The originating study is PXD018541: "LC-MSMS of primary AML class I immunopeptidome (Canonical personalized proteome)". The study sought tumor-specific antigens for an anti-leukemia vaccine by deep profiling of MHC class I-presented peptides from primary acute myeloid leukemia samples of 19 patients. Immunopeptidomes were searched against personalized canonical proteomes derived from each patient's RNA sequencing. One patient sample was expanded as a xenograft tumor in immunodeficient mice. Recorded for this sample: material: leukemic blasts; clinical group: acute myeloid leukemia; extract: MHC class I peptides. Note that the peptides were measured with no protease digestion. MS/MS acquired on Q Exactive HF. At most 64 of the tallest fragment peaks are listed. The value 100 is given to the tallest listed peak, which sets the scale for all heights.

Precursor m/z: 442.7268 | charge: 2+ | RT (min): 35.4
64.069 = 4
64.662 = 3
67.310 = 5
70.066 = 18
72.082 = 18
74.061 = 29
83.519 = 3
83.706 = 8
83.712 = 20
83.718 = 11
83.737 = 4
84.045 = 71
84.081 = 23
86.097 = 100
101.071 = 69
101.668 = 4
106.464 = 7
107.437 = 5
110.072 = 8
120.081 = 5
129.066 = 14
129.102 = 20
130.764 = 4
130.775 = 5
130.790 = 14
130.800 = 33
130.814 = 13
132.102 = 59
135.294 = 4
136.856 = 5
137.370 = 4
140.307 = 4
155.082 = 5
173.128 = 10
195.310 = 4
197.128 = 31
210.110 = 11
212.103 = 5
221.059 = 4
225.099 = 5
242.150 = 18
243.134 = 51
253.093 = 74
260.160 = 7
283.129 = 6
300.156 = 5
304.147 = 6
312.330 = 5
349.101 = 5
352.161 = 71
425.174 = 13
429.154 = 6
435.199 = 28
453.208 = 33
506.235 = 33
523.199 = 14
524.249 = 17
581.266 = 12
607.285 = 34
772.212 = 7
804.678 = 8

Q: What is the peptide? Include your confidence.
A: DHVTATQL
P(correct): 99%
Next best: none found

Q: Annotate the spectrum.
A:
y1: 132.102
y2: 260.160
b2: 253.093
b3: 352.161
b4: 453.208
b5: 524.249
y2-H2O: 242.150
y2-NH3: 243.134
b4-H2O: 435.199
b5-H2O: 506.235
b6-H2O: 607.285
b6-H2O²⁺: 304.147
a2: 225.099
V immonium: 72.082
T immonium: 74.061
Q-NH3 immonium: 84.045
L/I immonium: 86.097
Q immonium: 101.071
H immonium: 110.072

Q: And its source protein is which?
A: Lipopolysaccharide-responsive and beige-like anchor protein (LRBA, P50851), residues 1946 to 1953.

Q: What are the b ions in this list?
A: b2, b3, b4 and b5.